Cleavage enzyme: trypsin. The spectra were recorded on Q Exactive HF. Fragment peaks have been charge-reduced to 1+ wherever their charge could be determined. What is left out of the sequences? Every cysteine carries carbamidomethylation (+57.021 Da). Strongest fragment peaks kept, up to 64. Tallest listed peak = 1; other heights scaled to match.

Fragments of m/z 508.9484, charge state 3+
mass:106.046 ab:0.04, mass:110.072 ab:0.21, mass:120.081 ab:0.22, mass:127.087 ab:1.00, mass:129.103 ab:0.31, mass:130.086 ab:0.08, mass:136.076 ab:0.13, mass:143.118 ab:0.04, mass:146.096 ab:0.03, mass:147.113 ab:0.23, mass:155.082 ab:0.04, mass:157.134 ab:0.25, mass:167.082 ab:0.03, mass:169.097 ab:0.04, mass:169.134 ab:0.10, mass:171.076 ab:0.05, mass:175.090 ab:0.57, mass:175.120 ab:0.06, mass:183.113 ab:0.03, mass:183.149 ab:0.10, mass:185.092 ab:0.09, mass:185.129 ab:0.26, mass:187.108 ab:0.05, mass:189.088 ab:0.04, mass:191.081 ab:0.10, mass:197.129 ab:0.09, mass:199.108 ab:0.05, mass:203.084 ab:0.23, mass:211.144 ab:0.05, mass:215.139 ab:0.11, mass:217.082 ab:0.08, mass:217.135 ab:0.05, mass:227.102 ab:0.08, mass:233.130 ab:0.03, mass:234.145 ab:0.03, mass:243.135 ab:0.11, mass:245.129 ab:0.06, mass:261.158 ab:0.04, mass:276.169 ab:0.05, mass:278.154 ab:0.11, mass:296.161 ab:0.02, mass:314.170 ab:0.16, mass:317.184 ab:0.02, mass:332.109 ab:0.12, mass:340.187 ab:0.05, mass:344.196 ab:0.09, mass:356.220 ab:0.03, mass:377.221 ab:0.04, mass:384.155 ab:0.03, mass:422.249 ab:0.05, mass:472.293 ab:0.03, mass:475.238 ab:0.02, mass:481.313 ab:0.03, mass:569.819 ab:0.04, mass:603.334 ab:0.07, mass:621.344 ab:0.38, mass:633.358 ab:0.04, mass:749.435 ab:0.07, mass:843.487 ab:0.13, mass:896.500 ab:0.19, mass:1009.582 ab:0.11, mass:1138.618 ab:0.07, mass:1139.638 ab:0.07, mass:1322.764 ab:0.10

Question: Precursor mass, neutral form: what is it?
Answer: The m/z less the proton mass (1.00728), all multiplied by 3, is 1523.823 Da.

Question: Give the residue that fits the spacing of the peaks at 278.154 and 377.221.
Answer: The separation is 99.067, consistent with valine (V) at residue mass 99.068.

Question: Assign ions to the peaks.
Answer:
ion	m/z
y(1) +K	147.113
y(2) +M	278.154
y(3) +V	377.221
y(5) +PF	621.344
y(6) +K	749.435
y(7) +F	896.500
y(8) +L	1009.582
y(9) +E	1138.618
y(9)++	569.819
y(11) +AL	1322.764
b(2) +AM	203.084
y(1)-H2O	129.103
y(1)-NH3	130.086
a(2)	175.090
internal ALE-H2O	296.161
internal ALE	314.170
internal PFV	344.196
internal LEL	356.220
internal KPFV	472.293
internal PFVM	475.238
immonium F	120.081

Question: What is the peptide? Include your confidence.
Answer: AMALELFKPFVMK
ID confidence: very strong

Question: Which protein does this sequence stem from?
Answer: DNA-directed RNA polymerase subunit beta' (rpoC, A0ABY3Z3N9), residues 446 to 458.

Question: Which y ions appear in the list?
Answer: y1, y2, y3, y5, y6, y7, y8, y9 and y11.

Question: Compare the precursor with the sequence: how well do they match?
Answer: From the calculated m/z, 508.9487, an error of -0.7 ppm follows.

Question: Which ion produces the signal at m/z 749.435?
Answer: m/z 749.435 is y(6): the last 6 residues (KPFVMK), charge 1+.